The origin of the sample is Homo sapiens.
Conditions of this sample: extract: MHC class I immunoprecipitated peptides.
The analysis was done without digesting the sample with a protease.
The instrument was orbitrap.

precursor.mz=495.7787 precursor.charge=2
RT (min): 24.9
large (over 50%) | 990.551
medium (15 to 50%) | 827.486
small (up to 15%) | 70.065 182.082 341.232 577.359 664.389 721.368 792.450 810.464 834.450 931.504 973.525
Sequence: RLAPRSQY (prob. 90%)
Modified residues: none | Calculated monoisotopic mass: 989.5407 Da | Precursor error: +2.2 ppm | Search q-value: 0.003 | Protein: DNA replication licensing factor MCM7 (MCM7, P33993) | Residues whose order the peaks leave open: P4-Q7
Fragment assignments: precursor+ at 990.551, y7+ at 834.450, b6-NH3+ at 664.389, y6+ at 721.368, b5-NH3+ at 577.359, imm P at 70.065, b3+ at 341.232, b7-NH3+ at 792.450, y1+ at 182.082